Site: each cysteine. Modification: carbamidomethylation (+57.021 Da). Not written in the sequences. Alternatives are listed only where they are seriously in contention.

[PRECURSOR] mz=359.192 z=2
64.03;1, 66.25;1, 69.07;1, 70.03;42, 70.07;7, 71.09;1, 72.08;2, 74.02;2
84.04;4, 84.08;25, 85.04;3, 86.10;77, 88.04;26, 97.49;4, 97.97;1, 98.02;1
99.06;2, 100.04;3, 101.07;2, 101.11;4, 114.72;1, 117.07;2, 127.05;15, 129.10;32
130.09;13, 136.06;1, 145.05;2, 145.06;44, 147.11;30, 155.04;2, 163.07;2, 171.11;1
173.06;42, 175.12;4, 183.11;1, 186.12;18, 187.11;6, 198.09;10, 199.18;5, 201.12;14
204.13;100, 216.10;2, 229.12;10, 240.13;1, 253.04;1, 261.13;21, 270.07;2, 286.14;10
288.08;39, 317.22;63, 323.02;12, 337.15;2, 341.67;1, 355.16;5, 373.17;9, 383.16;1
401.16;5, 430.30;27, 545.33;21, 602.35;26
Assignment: DGDILGK [99%]
Chemical formula: C30H52N8O12 | Theoretical neutral mass: 716.3705 Da | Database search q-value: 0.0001
Fragment assignments:
imm(K-NH3) 84.08
imm(L/I) 86.10
a1 88.04
imm(K) 101.11
y1-H2O 129.10
y1-NH3 130.09
a2 145.06
y1 147.11
b2-H2O 155.04
LG internal 171.11
b2 173.06
y2-H2O 186.12
y2-NH3 187.11
DI-CO internal 201.12
y2 204.13
DI internal 229.12
b3-H2O 270.07
GDI internal 286.14
b3 288.08
y3 317.22
a4 373.17
b4-H2O 383.16
b4 401.16
y4 430.30
y5 545.33
y6 602.35

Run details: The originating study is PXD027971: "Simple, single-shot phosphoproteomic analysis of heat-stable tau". Species listed for the study: Macaca mulatta and Rattus norvegicus. The sample: material: dorsolateral prefrontal cortex; time: 28.6 years of age; age group: aged; extract: heat-stable fraction, TiO2 phosphopeptide enrichment. Digestion protease: trypsin. The mass spectrometer was Q Exactive.